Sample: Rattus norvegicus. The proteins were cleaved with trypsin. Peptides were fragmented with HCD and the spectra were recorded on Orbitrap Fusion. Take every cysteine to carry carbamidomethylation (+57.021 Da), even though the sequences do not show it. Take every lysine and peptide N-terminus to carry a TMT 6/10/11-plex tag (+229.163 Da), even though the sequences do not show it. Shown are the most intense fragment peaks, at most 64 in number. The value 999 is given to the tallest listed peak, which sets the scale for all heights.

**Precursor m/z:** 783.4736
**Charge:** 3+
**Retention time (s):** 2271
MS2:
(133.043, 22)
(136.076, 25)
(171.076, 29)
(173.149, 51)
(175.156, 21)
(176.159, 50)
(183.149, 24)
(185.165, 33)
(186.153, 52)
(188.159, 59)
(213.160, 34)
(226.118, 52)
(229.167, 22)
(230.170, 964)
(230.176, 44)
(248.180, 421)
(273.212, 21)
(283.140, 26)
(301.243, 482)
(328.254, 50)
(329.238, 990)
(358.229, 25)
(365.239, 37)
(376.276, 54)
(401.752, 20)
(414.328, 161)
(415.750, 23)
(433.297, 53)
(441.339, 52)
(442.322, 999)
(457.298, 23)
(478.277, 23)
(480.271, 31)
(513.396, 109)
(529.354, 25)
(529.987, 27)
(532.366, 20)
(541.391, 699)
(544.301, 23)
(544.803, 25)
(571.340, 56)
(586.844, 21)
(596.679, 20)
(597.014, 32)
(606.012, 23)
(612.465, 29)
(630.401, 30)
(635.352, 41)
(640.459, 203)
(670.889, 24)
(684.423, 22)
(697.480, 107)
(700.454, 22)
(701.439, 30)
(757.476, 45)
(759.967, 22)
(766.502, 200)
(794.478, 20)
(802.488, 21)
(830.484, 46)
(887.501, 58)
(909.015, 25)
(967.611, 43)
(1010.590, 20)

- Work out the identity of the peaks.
  376.276 -> y1+, 433.297 -> y2+, 532.366 -> y3+, 700.454 -> y5+, 757.476 -> y6+, 967.611 -> y8+, 759.967 -> y13++, 1010.590 -> y18++, 329.238 -> b1+, 442.322 -> b2+, 529.354 -> b3+, 630.401 -> b4+, 701.439 -> b5+, 830.484 -> b6+, 887.501 -> b7+, 301.243 -> a1+, 414.328 -> a2+, 802.488 -> a6+, 226.118 -> PQ internal, 283.140 -> GPQ internal, 230.170 -> tag ion

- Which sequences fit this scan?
  VLSTAEGPQLRPLGPAVGK (confidence 99%)

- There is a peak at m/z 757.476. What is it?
  m/z 757.476 is y6+: the last 6 residues (GPAVGK), charge 1+.